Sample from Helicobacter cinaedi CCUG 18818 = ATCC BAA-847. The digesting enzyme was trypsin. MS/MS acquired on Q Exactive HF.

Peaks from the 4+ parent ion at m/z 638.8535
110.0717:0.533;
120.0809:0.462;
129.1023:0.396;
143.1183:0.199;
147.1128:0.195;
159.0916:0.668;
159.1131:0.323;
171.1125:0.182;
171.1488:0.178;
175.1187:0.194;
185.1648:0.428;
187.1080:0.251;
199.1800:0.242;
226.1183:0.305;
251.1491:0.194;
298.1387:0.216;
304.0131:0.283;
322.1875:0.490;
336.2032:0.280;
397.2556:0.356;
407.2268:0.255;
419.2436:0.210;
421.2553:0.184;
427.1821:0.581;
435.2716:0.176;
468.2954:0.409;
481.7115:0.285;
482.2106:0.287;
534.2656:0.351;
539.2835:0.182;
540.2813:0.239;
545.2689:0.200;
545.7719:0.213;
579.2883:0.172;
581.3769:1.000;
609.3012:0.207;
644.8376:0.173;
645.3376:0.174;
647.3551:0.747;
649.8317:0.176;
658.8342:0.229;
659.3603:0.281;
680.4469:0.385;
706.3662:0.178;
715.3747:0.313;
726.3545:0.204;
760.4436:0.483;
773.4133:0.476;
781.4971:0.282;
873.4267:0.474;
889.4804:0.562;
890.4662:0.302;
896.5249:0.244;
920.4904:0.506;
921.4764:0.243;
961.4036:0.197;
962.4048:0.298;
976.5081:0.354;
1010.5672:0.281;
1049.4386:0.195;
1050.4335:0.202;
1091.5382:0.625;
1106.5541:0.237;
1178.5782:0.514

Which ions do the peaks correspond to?
110.07 → H immonium
120.08 → F immonium
129.10 → y1-H2O
147.11 → y1
171.15 → a2
322.19 → int. IAH
336.20 → b3
397.26 → y3
421.26 → int. VIAH
435.27 → int. IAHI
468.30 → y4
579.29 → b6
581.38 → y5
609.30 → b11++
649.83 → b12-H2O++
658.83 → b12++
680.45 → y6
706.37 → b13-H2O++
715.37 → b13++
726.35 → b7
781.50 → y7
873.43 → b8
896.52 → y8
1010.57 → y9

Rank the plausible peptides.
VVHGGEFFKESVLINDTVIAHIK
Conf.: firm